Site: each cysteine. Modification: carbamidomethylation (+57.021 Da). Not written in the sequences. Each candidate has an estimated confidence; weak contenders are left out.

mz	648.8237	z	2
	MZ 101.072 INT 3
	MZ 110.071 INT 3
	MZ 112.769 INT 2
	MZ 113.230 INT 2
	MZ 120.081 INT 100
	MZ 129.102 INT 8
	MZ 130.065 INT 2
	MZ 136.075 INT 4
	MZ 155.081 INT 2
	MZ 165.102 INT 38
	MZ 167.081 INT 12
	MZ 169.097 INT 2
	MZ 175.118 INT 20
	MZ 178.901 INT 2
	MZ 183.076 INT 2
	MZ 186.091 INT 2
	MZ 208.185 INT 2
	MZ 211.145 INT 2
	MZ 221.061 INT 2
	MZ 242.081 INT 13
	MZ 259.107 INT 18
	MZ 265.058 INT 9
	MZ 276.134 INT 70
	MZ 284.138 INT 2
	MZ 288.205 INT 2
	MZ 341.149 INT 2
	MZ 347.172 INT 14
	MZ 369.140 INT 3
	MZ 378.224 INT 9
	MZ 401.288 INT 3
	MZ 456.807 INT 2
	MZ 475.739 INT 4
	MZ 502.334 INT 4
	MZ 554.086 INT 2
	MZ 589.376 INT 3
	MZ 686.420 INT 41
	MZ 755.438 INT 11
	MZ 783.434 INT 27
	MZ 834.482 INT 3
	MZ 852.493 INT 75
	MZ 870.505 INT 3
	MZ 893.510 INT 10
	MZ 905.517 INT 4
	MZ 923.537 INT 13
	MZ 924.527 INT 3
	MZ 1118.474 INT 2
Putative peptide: FQAPS[+79.9663]PSTLLR - 0.99
Modified residues: phosphorylation on S5 | Monoisotopic mass: 1295.6275 Da | Precursor error: +4.1 ppm | Share of listed intensity explained: 71% | Protein: Integrator complex subunit 5 (INTS5, Q6P9B9) | Neutral mass: 1295.633 Da | Order not fixed by the main ion series: F1-Q2, P4-S5, P6-S7
Identified fragments: 101.072 (Q immonium), 120.081 (F immonium), 169.097 (internal AP), 175.118 (y1+), 259.107 (b2-NH3+), 265.058 (internal PS[+79.9663]), 276.134 (b2+), 288.205 (y2+), 347.172 (b3+), 378.224 (y7-H3PO4++), 401.288 (y3+), 475.739 (y8++), 502.334 (y4+), 686.420 (y6+), 755.438 (y7-H3PO4+), 852.493 (y8-H3PO4+), 923.537 (y9-H3PO4+)

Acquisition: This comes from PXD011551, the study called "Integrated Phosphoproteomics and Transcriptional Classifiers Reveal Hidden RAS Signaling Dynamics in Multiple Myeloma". The origin of the sample is Homo sapiens. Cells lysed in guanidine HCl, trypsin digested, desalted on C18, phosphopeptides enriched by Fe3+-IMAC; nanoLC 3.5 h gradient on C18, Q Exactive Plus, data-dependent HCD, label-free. Experimental condition: health: multiple myeloma; strain: MM.1S; extract: phosphopeptide enrichment (Fe3+-IMAC). Digestion protease: trypsin. The measurements used Q Exactive Plus as the mass spectrometer and HCD for fragmentation.